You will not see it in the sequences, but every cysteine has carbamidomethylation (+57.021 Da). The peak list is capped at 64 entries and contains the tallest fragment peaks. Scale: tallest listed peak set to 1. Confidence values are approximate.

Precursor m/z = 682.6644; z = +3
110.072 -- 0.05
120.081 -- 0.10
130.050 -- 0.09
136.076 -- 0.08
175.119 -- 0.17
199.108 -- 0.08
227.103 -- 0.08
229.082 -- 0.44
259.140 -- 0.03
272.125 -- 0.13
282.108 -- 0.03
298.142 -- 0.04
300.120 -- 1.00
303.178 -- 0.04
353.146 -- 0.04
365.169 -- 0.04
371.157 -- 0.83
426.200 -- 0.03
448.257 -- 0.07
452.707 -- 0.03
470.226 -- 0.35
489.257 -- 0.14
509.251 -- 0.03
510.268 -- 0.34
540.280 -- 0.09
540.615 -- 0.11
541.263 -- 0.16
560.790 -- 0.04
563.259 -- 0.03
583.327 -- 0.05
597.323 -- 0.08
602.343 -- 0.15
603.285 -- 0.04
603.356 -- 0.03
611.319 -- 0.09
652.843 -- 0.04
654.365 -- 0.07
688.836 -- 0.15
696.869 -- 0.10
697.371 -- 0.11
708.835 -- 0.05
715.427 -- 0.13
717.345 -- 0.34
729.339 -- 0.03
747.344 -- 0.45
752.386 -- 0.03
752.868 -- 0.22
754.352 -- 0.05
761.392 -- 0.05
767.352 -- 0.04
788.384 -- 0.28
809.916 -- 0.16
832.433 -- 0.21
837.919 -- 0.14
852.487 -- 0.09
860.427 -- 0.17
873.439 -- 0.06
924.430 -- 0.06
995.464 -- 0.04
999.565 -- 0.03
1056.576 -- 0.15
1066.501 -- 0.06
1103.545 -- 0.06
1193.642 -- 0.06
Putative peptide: (+42.01)-GEAAVAAGPCPLREDSFTR, 90%
Formula: C86H136N26O30S
Monoisotopic mass: 2044.9636 Da
Error: +3.8 ppm
From protein: KICSTOR complex protein kaptin (KPTN, Q9Y664)
Location: 3-21
Organism: Homo sapiens
Ions assigned: 120.08 immonium F, 175.12 y1, 229.08 b2, 259.14 y2-NH3, 272.13 a3, 282.11 b3-H2O, 300.12 b3, 353.15 b4-H2O, 371.16 b4, 470.23 b5, 510.27 y4, 541.26 b6, 560.79 y9(2+), 611.32 int PLRED, 708.84 y12-H2O(2+), 1103.55 y9-NH3

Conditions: The biological source of the sample is Homo sapiens. Fragmented using HCD.